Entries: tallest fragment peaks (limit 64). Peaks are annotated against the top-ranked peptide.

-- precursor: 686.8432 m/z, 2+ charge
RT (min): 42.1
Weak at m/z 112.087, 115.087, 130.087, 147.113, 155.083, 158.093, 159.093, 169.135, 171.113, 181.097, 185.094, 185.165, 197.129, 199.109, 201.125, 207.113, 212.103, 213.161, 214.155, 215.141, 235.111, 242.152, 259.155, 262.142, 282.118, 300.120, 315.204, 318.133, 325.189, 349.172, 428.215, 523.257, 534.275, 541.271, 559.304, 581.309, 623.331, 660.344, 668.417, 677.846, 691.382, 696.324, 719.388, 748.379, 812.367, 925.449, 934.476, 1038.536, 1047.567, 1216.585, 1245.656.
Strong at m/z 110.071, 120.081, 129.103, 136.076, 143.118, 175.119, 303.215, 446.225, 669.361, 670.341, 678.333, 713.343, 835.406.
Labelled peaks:
175.119,y1+ +R
660.344,y6+
1216.585,y10+
713.343,b5+
158.093,y1-NH3+
696.324,b5-NH3+
677.846,p-H2O++
678.333,p-NH3++
112.087,R-NH3 immonium
120.081,F immonium
Top candidate: RFFFDLGSNNR
Posterior probability: 90%
Chemical formula: C62H89N19O17 | Cleavages seen: 3 of 10 | Precursor neutral mass: 1371.672 Da | Order not fixed by the main ion series: F2-D5, L6-N10

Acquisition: The sample material stems from Triticum aestivum. GFP-tagged wheat proteins TaRACK1B, TaSGT1 and TaHSP90 were transiently expressed in wheat protoplasts and immunoprecipitated to identify their co-purifying interacting proteins by LC-MS/MS. Each run holds the pull-down of one bait protein. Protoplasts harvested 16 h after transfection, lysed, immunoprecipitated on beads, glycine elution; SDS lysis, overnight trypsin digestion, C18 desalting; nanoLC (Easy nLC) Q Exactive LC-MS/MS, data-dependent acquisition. Sample conditions: material: protoplasts; genotype: transient expression of TaSGT1-GFP; treatment: bait TaSGT1-GFP; time: 16 h after transfection; extract: immunoprecipitation eluate. For digestion, trypsin was used. Fragmentation | HCD.